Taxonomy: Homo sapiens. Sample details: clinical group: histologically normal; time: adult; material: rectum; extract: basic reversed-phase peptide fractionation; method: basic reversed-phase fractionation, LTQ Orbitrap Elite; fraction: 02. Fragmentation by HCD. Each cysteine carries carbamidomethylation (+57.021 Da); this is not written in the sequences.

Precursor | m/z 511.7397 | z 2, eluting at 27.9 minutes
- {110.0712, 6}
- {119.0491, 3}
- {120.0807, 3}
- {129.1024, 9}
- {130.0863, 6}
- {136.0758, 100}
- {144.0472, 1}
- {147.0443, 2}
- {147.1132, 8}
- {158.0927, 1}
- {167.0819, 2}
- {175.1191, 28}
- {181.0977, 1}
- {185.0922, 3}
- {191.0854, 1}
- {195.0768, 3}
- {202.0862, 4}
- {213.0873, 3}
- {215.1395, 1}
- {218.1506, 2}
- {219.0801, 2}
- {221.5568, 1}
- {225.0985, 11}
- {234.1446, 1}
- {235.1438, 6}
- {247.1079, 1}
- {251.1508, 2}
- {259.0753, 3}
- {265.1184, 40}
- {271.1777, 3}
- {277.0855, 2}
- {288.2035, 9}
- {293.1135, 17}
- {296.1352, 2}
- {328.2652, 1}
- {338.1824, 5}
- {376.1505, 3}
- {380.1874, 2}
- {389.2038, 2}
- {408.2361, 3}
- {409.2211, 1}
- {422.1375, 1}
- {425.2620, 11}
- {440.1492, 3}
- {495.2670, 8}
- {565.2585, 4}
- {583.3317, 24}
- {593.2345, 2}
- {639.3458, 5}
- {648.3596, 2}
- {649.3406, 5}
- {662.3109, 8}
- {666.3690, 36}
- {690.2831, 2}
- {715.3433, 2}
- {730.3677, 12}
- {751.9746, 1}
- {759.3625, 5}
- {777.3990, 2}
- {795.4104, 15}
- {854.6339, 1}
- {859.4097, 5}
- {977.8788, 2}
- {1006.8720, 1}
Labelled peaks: y1 at 175.1191 | y2 at 288.2035 | y3 at 425.2620 | y5 at 583.3317 | y6 at 730.3677 | y7 at 859.4097 | b2 at 293.1135 | b3 at 440.1492 | y1-NH3 at 158.0927 | y2-NH3 at 271.1777 | y3-NH3 at 408.2361 | y4-NH3 at 495.2670 | y6-CH4SO at 666.3690 | y7-CH4SO at 795.4104 | b3-CH4SO at 376.1505 | b3-H2O at 422.1375 | a2 at 265.1184 | int(M[Oxidation]A-CO) at 191.0854 | int(M[Oxidation]A) at 219.0801 | int(SH) at 225.0985 | int(HL) at 251.1508 | int(EM[Oxidation]-H2O) at 259.0753 | int(EM[Oxidation]) at 277.0855 | int(ASH) at 296.1352 | int(SHL) at 338.1824 | int(ASHL) at 409.2211 | imm H at 110.0712 | imm Y at 136.0758
Best match: YEM[Oxidation]ASHLR, probability 99%
PTMs: oxidation on M3
Formula: C43H67N13O14S
Theoretical neutral mass: 1021.4651 Da
Mass error: -0.3 ppm
Explained intensity: 77%
Neutral mass: 1021.465 Da
Order not shown by the fragments: A4-S5